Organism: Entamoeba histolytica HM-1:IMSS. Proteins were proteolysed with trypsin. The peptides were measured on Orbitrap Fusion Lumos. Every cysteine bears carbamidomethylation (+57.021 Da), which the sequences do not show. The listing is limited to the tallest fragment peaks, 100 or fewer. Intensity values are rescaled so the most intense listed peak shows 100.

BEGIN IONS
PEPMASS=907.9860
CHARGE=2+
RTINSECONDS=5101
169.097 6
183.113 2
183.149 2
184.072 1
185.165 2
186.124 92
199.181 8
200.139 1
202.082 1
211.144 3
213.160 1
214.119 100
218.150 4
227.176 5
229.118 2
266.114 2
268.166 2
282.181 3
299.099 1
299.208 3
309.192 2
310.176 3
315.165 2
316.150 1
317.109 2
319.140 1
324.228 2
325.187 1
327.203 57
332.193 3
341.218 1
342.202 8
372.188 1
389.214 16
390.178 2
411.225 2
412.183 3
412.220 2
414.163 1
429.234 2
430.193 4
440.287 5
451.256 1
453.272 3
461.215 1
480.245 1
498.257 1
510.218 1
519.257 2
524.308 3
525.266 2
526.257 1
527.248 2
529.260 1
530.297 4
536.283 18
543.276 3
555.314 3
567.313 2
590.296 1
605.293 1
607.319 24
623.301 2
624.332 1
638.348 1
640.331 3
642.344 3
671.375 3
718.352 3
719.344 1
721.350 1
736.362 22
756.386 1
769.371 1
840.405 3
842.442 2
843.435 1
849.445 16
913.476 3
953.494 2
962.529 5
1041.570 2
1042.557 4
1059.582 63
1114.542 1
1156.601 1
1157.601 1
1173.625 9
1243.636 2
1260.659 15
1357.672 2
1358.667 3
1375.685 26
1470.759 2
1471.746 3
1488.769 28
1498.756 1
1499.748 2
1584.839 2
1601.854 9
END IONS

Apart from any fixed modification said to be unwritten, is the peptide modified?
Modifications to report: none.

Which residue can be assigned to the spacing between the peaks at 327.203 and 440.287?
It works out to 113.084, which fits leucine or isoleucine (L/I) (residue mass 113.084).

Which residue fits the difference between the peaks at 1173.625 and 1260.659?
The separation is 87.034, consistent with serine (S) at residue mass 87.032.

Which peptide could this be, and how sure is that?
  NVILDSNPLLEAFGNAK (99%)

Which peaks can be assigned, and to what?
218.150 is y2, 332.193 is y3, 389.214 is y4, 536.283 is y5, 607.319 is y6, 736.362 is y7, 849.445 is y8, 962.529 is y9, 1059.582 is y10, 530.297 is y10 2+, 1173.625 is y11, 1260.659 is y12, 1375.685 is y13, 1488.769 is y14, 1601.854 is y15, 214.119 is b2, 327.203 is b3, 440.287 is b4, 555.314 is b5, 642.344 is b6, 756.386 is b7, 200.139 is y2-H2O, 315.165 is y3-NH3, 372.188 is y4-NH3, 519.257 is y5-NH3, 590.296 is y6-NH3, 718.352 is y7-H2O, 1041.570 is y10-H2O, 1042.557 is y10-NH3, 1156.601 is y11-NH3, 1243.636 is y12-NH3, 1357.672 is y13-H2O, 1358.667 is y13-NH3, 1470.759 is y14-H2O, 1471.746 is y14-NH3, 1584.839 is y15-NH3, 309.192 is b3-H2O, 310.176 is b3-NH3, 624.332 is b6-H2O, 186.124 is a2, 299.208 is a3, 183.149 is internal PL-CO, 184.072 is internal SN-H2O, 185.165 is internal VI-CO, 199.181 is internal IL-CO, 202.082 is internal SN, 211.144 is internal PL, 213.160 is internal VI, 227.176 is internal IL, 229.118 is internal LD, 299.099 is internal DSN-H2O, 316.150 is internal LDS, 317.109 is internal DSN, 319.140 is internal FGN, 324.228 is internal PLL, 325.187 is internal NPL, 342.202 is internal ILD, 390.178 is internal AFGN, 412.220 is internal SNPL, 414.163 is internal DSNP, 429.234 is internal ILDS, 430.193 is internal LDSN, 453.272 is internal PLLE, 524.308 is internal PLLEA, 671.375 is internal PLLEAF, 1157.601 is y11-NH3 M+1

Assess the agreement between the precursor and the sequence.
Error in ppm: 0.0 (calculated m/z 907.9860).